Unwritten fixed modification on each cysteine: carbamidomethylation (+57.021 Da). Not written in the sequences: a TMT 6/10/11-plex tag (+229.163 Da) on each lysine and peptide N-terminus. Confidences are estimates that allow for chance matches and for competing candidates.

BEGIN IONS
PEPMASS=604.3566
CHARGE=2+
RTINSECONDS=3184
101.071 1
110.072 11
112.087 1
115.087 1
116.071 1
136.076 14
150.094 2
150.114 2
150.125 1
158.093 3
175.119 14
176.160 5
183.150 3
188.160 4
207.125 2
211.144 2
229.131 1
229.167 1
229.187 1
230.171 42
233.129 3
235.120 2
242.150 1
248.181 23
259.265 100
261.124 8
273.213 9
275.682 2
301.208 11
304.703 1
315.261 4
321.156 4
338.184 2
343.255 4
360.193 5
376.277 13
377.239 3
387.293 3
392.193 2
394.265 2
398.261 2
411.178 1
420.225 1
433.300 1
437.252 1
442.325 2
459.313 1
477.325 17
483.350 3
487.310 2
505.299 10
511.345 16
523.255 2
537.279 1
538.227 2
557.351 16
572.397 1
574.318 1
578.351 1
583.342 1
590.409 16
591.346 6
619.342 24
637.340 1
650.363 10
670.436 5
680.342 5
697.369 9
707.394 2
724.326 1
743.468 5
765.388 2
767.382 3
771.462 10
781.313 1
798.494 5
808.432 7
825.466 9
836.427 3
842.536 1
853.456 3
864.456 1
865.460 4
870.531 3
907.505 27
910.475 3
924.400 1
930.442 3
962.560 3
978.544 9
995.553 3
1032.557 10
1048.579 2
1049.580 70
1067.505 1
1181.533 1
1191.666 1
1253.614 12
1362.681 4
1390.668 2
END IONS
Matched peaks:
mz,ion
175.119,y1
338.184,y2
437.252,y3
697.369,y5
907.505,y7
301.208,b1
398.261,b2
511.345,b3
771.462,b5
870.531,b6
158.093,y1-NH3
321.156,y2-NH3
420.225,y3-NH3
680.342,y5-NH3
273.213,a1
483.350,a3
743.468,a5
842.536,a6
112.087,R-NH3 immonium
136.076,Y immonium
230.171,whole tag
Candidate: APIPYVYR (very strong, 99%)
Modified residues: only the fixed ones
Backbone bonds with an ion: 6 of 7
From protein: L-Lysine--8-amino-7-oxononanoate transaminase (bioK, P53555)
Protein's organism: Bacillus subtilis
Observed mass: 1206.699 Da
Likely co-fragmented peptide: LVDIQYAR (2+), giving b2 442.325, y4 537.279, b3 557.351, y5 650.363, b4 670.436, y6 765.388, b5 798.494, y7 864.456

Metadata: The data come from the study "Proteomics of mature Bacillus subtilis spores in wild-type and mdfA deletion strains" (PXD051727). Sample species: Bacillus subtilis PY79. Conditions of this sample: strain: PY79; material: mature spores; extract: high pH reversed-phase peptide fraction; fraction: 4. Proteolysis was carried out with trypsin. Instrument of acquisition: Orbitrap Fusion.